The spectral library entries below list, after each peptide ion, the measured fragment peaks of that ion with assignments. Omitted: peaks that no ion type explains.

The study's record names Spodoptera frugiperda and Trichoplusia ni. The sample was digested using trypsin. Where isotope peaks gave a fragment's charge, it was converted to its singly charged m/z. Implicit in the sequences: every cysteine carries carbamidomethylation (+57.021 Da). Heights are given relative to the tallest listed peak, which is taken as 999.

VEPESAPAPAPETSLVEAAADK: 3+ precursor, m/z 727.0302
129.102	92	y1-H2O+
141.103	97	int. AP-CO
169.097	277	int. AP
199.108	142	int. EP-CO
201.124	288	a2+
227.102	541	int. EP
229.119	163	b2+
328.152	161	int. PET
337.186	148	int. APAP
385.174	107	int. PESA
395.191	91	int. PAPE
475.242	101	y5+
553.259	309	int. PESAPA
604.301	287	y6+
607.305	127	y12-NH3++
613.280	121	b6+
703.358	388	y7+
721.357	376	precursor-NH3+++
781.375	271	b8+
816.450	122	y8+
903.467	141	y9+
1004.525	635	y10+
1133.570	142	y11+
1230.619	999	y12+
Probability correct: 99%

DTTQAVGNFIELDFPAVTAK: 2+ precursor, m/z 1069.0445
147.112	45	y1+
169.098	58	int. PA
217.082	69	b2+
218.150	51	y2+
230.114	228	int. TQ
300.119	105	b3-H2O+
319.199	354	y3+
418.268	67	y4+
428.178	80	b4-H2O+
446.185	72	b4+
499.217	218	b5-H2O+
517.226	456	b5+
586.357	999	y6+
616.299	62	b6+
733.427	444	y7+
848.449	253	y8+
961.544	146	y9+
1090.583	421	y10+
1203.654	341	y11+
1521.791	800	y14+
1691.887	71	y16+
Probability correct: 99%

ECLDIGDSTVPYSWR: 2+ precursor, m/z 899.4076
272.070	270	b2-H2O+
290.082	108	b2+
385.153	80	b3-H2O+
500.179	82	b4-H2O+
518.192	85	b4+
708.352	508	y5+
807.424	111	y6+
995.503	121	y8+
1110.526	110	y9+
1167.534	999	y10+
1280.619	110	y11+
1395.639	132	y12+
Probability correct: 99%

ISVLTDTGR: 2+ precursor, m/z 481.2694
159.113	60	int. SV-CO
173.129	178	a2+
175.119	31	y1+
183.113	71	b2-H2O+
185.165	91	int. VL-CO
187.108	40	int. SV
187.145	13	int. LT-CO
201.124	229	b2+
213.160	45	int. VL
215.114	11	y2-NH3+
215.139	17	int. LT
232.141	13	y2+
282.182	294	b3-H2O+
300.192	86	b3+
316.161	21	y3-NH3+
333.189	368	y3+
431.187	16	y4-NH3+
448.216	156	y4+
531.253	19	y5-H2O+
532.236	20	y5-NH3+
549.264	792	y5+
644.337	78	y6-H2O+
645.327	25	y6-NH3+
662.348	999	y6+
743.404	79	y7-H2O+
761.416	659	y7+
830.437	106	y8-H2O+
848.449	998	y8+
Probability correct: 99%

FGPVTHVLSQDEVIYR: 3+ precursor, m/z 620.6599
120.081	956	immonium F
175.119	231	y1+
177.102	173	a2+
205.098	252	b2+
239.114	160	int. TH
331.125	58	int. SQD
338.183	506	y2+
435.235	231	int. PVTH
451.267	685	y3+
534.303	292	int. PVTHV
550.336	644	y4+
639.326	139	b6+
647.386	137	int. PVTHVL
661.371	92	y5-H2O+
679.382	396	y5+
679.859	130	y11++
730.378	97	y12++
730.886	109	y12++ 13C
738.386	124	b7+
794.403	832	y6+
851.466	89	b8+
905.440	142	y7-NH3+
922.457	241	y7+
992.469	90	y8-NH3+
1009.499	845	y8+
1066.578	141	b10+
1122.580	999	y9+
1221.657	463	y10+
1358.708	194	y11+
1655.883	313	y14+
1712.903	686	y15+
Probability correct: 99%

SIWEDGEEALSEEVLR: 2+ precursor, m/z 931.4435
159.092	723	immonium W
173.128	193	a2+
175.120	125	y1+
201.123	52	b2+
288.201	39	y2+
316.129	136	int. WE
387.205	77	b3+
516.315	78	y4+
645.354	165	y5+
732.388	350	y6+
845.471	476	y7+
916.520	312	y8+
1045.551	289	y9+
1174.595	180	y10+
1231.623	927	y11+
1346.636	999	y12+
1457.686	146	y13-H2O+
1475.685	645	y13+
1661.778	129	y14+
Probability correct: 99%